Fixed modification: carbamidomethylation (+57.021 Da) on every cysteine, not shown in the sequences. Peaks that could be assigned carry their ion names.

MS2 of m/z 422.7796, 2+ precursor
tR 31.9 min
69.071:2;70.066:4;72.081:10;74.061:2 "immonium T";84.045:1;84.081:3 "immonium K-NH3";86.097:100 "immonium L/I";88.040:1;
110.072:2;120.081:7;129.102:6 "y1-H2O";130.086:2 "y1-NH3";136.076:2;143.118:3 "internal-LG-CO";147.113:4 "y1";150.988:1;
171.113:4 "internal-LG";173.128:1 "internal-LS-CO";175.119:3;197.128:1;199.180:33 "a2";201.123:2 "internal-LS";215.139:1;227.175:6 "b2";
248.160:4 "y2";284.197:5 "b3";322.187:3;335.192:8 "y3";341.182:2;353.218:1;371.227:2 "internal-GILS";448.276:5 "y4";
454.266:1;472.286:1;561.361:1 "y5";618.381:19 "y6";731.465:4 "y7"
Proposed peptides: {"LLGILSTK": "99%"}
Modified residues: none; Matched intensity: 83%; Cleavages seen: 7 of 7; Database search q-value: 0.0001; Protein's organism: Roseburia intestinalis; Measured neutral mass: 843.545 Da

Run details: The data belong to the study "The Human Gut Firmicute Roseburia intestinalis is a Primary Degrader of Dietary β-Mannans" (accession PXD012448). The sample derives from Roseburia intestinalis L1-82. Peptides were generated by digestion with trypsin. Spectra from Q Exactive, fragmentation method HCD.